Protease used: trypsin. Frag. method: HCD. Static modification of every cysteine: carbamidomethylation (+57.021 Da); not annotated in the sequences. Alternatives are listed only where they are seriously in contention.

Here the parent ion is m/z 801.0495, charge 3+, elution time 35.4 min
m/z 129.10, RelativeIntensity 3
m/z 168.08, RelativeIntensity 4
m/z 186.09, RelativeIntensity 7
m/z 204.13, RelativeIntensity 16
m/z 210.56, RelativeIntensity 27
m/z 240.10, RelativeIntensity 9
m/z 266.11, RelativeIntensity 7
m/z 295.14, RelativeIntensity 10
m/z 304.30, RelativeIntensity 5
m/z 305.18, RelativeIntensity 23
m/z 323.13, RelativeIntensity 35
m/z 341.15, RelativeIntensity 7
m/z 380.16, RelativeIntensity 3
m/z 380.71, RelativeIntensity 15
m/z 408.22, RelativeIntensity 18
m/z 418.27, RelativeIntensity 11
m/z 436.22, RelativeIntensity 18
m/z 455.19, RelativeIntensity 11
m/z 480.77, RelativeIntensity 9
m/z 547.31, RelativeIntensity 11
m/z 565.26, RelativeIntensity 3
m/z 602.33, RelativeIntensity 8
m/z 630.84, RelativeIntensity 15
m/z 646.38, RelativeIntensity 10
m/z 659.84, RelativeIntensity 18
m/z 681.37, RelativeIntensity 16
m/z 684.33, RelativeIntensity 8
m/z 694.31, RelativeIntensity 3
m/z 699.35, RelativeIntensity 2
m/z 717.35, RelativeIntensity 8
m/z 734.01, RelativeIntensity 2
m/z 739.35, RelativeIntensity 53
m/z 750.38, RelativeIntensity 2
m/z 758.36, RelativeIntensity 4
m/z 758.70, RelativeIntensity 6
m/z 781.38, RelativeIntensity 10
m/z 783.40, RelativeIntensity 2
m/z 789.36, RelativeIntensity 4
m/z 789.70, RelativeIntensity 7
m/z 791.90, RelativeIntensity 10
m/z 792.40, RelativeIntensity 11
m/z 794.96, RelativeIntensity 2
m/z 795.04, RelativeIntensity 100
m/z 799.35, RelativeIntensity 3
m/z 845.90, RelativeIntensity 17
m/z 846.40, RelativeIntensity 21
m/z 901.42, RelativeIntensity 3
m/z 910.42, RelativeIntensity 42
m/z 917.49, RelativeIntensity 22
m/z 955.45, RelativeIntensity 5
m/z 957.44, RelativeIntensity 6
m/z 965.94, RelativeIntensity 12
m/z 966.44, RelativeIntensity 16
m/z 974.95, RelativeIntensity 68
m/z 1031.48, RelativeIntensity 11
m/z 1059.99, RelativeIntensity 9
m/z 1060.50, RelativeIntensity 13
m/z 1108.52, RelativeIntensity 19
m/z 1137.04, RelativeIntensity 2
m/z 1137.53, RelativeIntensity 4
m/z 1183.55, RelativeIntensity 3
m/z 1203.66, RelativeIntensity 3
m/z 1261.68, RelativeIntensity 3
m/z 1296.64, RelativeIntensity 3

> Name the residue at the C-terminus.
It is arginine (R).

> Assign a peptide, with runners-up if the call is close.
QGPGLEEEQDTQESLPSSTGRR - 0.99

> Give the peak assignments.
b2-H2O: 168.08
b2: 186.09
b3-NH3: 266.11
b4-NH3: 323.13
y7²⁺: 380.71
b5-NH3: 436.22
y9²⁺: 480.77
b6-NH3: 565.26
y12²⁺: 659.84
b7-NH3: 694.31
y13²⁺: 717.35
y20³⁺: 739.35
y21³⁺: 758.36
y21³⁺+i: 758.70
y14²⁺: 781.38
precursor-H2O³⁺: 795.04
y15²⁺: 845.90
y15²⁺+i: 846.40
y16-H2O²⁺: 901.42
y16²⁺: 910.42
y17-H2O²⁺: 965.94
y17-NH3²⁺: 966.44
y17²⁺: 974.95
y19²⁺: 1059.99
y19²⁺+i: 1060.50
y20²⁺: 1108.52
y21²⁺: 1137.04